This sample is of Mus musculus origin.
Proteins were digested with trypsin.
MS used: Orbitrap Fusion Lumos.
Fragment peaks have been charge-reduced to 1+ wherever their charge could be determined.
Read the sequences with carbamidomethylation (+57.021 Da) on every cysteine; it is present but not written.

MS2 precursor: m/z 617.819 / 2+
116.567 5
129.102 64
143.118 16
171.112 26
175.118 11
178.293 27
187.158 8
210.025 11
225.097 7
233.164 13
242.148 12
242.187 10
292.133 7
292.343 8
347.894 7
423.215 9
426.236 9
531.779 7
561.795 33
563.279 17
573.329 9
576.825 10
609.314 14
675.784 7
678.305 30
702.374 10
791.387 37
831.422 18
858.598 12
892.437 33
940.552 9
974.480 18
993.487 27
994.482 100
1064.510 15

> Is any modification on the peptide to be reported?
The answer is no.

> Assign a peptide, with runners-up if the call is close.
GLATTLDSETAR
How sure: 0.99

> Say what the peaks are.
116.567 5 unknown
129.102 64 unknown
143.118 16 a_2
171.112 26 b_2
175.118 11 y_1
178.293 27 unknown
187.158 8 unknown
210.025 11 unknown
225.097 7 unknown
233.164 13 unknown
242.148 12 b_3
242.187 10 unknown
292.133 7 unknown
292.343 8 unknown
347.894 7 unknown
423.215 9 unknown
426.236 9 b_5-H2O
531.779 7 unknown
561.795 33 unknown
563.279 17 y_5
573.329 9 unknown
576.825 10 unknown
609.314 14 precursor-NH3²⁺
675.784 7 unknown
678.305 30 y_6
702.374 10 unknown
791.387 37 y_7
831.422 18 unknown
858.598 12 unknown
892.437 33 y_8
940.552 9 unknown
974.480 18 unknown
993.487 27 y_9
994.482 100 unknown
1064.510 15 y_10

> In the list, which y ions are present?
y1, y5, y6, y7, y8, y9 and y10.

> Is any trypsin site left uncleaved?
The peptide contains none.

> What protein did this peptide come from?
SKA complex subunit 3 (Ska3, Q8C263), residues 13 to 24.